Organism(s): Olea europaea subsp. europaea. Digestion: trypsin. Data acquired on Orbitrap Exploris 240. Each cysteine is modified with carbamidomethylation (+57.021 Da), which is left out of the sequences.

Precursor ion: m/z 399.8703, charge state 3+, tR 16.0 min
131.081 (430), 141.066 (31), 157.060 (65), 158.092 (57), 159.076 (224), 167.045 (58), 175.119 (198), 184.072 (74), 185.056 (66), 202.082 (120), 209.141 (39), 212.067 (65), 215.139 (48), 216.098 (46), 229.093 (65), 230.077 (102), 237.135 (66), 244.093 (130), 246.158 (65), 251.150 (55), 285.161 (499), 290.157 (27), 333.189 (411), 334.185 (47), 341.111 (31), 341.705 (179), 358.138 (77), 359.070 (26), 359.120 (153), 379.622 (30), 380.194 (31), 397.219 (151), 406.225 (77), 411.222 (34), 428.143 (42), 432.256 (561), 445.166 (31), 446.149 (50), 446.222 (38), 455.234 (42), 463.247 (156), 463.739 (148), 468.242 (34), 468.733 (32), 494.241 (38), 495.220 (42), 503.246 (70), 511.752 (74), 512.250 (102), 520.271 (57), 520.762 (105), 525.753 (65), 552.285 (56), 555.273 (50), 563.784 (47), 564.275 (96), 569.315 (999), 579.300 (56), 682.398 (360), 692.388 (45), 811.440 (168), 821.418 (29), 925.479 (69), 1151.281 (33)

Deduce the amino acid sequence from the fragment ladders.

Precursor m/z 399.8703, charge 3+, neutral mass 1196.589 Da.

For the y series, read from the C-terminus and start from water plus a proton (19.018):
y1 175.119: +156.101 = R
y2 246.158: +71.039 = A
y3 333.189: +87.031 = S
y4 432.256: +99.067 = V
y5 569.315: +137.059 = H
y6 682.398: +113.083 = L/I
y7 811.440: +129.042 = E
y8 925.479: +114.039 = N
Subtracting the last y ion from MH+: 272.12 = a gap, left open

These steps get as far as <272.12>NELHVSAR, leaving the gaps open. L = Leu or Ile.

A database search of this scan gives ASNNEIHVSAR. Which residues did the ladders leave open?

272.12: ASN, 272.112 by calculation
Peptide mass: 1196.590 Da (calculated).

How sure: very strong, 99%
Interpreted peaks:
131.081	a2
141.066	b2-H2O
158.092	y1-NH3
159.076	b2
175.119	y1
184.072	int(SN-H2O)
202.082	int(SN)
209.141	int(HV-CO)
216.098	int(NE-CO)
229.093	int(NN)
237.135	int(HV)
244.093	int(NE)
246.158	y2
251.150	int(IH)
285.161	y5(2+)
333.189	y3
341.705	y6(2+)
358.138	int(NNE)
380.194	int(EIH)
397.219	y7-H2O(2+)
406.225	y7(2+)
432.256	y4
445.166	int(SNNE)
463.247	y8(2+)
503.246	b10-H2O(2+)
511.752	y9-NH3(2+)
512.250	b10(2+)
520.271	y9(2+)
552.285	y5-NH3
555.273	y10-NH3(2+)
563.784	y10(2+)
569.315	y5
682.398	y6
811.440	y7
925.479	y8